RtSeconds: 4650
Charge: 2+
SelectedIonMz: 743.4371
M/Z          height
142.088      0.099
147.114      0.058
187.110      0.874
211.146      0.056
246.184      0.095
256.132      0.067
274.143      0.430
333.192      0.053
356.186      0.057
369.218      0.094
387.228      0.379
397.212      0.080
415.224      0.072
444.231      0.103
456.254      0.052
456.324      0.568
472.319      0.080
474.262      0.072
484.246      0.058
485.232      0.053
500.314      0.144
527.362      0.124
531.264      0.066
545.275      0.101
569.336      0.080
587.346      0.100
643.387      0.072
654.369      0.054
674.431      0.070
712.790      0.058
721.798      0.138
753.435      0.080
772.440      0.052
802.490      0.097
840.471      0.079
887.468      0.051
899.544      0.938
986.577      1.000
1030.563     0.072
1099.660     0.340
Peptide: ISK(+58.01)ISPGAFAPLVK [moderate]
Measured neutral mass: 1484.860 Da
Fragment matches: 147.114 y(1), 211.146 int. PL, 246.184 y(2), 256.132 int. SK(+58.01)-H2O, 274.143 int. SK(+58.01), 369.218 b(3)-H2O, 387.228 b(3), 444.231 int. PGAFA, 456.324 y(4), 472.319 a(4), 474.262 int. SK(+58.01)IS, 500.314 b(4), 527.362 y(5), 569.336 b(5)-H2O, 587.346 b(5), 643.387 y(12) 2+, 674.431 y(6), 802.490 y(8), 899.544 y(9), 986.577 y(10), 1030.563 b(10), 1099.660 y(11)

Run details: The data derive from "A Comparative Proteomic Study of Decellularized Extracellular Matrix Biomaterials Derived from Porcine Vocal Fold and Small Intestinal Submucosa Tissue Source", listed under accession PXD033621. The sample comes from Sus scrofa. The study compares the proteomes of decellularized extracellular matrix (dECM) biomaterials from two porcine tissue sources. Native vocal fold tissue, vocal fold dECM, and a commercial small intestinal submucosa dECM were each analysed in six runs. The sample: material: small intestinal submucosa; treatment: decellularized (commercial). Protein digestion was performed with trypsin. Recorded on Orbitrap Fusion.